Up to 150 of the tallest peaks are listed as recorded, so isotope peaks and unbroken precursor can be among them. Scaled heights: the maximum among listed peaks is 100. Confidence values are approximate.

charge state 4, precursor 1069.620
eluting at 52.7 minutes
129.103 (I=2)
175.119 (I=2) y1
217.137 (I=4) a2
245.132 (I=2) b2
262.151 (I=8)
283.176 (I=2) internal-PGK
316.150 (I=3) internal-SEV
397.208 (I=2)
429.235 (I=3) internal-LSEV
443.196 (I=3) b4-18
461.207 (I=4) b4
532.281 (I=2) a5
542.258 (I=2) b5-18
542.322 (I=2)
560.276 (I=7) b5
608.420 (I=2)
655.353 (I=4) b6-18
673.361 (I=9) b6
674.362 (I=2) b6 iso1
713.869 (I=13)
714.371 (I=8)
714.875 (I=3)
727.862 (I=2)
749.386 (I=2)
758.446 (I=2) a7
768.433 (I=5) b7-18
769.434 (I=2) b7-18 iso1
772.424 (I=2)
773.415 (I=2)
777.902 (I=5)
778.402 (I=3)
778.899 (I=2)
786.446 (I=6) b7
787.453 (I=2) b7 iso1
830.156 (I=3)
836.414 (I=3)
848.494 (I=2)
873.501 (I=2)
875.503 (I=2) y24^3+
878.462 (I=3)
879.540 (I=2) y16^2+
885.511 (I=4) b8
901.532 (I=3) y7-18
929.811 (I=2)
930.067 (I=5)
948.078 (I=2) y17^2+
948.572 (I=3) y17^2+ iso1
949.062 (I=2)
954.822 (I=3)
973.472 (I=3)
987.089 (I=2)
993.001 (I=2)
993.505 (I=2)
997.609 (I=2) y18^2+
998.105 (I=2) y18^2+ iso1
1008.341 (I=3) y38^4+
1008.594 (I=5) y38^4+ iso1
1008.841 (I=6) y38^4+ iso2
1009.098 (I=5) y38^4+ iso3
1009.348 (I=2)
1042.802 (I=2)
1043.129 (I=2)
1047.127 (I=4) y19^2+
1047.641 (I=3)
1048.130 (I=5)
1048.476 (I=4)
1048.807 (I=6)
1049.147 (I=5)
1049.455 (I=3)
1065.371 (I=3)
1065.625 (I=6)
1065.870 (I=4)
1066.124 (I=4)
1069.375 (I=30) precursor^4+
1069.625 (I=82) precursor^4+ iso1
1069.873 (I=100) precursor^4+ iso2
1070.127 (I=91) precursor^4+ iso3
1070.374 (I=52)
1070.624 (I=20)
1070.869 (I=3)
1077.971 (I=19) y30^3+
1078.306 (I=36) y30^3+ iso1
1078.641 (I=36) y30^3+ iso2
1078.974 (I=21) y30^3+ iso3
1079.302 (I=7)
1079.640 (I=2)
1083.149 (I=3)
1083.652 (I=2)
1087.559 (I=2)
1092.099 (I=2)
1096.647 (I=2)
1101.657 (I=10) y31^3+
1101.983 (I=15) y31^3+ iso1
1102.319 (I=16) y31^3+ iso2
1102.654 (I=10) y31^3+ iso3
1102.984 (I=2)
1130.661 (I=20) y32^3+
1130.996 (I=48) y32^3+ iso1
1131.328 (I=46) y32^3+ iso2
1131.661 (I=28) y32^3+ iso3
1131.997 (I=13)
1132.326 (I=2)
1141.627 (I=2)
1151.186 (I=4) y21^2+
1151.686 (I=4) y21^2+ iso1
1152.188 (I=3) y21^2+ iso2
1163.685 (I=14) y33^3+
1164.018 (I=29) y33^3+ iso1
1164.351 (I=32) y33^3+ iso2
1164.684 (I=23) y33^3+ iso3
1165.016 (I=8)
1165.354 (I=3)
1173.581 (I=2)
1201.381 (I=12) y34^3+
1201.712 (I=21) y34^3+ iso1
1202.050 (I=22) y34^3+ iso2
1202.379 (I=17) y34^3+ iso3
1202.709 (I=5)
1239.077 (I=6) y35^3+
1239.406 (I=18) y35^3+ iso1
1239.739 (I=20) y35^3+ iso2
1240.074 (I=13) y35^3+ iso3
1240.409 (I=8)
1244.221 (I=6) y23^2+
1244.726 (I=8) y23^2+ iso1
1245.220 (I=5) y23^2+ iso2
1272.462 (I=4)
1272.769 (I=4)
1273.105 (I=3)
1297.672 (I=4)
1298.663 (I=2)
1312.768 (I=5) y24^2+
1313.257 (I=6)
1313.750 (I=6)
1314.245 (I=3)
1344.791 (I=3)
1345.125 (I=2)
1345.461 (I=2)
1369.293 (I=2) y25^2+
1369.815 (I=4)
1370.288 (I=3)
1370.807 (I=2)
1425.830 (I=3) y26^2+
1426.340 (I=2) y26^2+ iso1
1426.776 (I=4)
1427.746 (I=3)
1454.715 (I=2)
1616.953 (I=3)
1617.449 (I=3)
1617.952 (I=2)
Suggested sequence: MLSEVLLVSAPGKVILHGEHAVVHGKVALAVSLNLRTFLR isolated at M+1
Estimated probability: 90%
PTMs: none | Matched intensity: 74% | Bond coverage: 18 of 39 | Taxon: Homo sapiens | Precursor neutral mass: 4274.451 Da (M+1 peak)

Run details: Species: Homo sapiens. The peptides result from digestion with trypsin. Fragmented by HCD.